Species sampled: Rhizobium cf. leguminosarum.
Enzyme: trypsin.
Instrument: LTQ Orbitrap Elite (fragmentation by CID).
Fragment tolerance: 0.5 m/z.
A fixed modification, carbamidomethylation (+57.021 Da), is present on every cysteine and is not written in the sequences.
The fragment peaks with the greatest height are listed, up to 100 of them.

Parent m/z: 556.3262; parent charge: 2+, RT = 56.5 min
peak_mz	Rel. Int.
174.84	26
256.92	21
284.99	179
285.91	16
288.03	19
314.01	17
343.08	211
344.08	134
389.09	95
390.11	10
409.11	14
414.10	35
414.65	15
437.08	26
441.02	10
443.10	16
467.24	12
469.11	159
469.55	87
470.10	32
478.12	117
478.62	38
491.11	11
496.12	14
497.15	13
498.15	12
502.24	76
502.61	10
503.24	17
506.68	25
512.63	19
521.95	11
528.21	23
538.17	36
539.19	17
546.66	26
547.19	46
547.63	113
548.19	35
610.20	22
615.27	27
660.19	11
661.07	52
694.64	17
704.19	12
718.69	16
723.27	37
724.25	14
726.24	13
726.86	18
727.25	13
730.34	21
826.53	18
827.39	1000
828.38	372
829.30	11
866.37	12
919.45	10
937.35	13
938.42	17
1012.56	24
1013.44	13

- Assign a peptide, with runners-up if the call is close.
  VGQPDLLTIR
ID confidence: 0.99

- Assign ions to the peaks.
  a3 = 256.92 | b3 = 284.99 | y3 = 389.09 | y3 iso1 = 390.11 | y7++ = 414.10 | a5 or y8-H2O++ = 469.11 | y8++ = 478.12 | y4 = 502.24 | y9++ = 506.68 | precursor-H2O++ = 547.19 | b6 = 610.20 | y5 = 615.27 | b7 = 723.27 | b7 iso1 = 724.25 | y6 = 730.34 | y7 = 827.39 | y7 iso1 = 828.38 | y9 = 1012.56 | y9 iso1 = 1013.44

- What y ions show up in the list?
  y3, y4, y5, y6, y7, y8 and y9.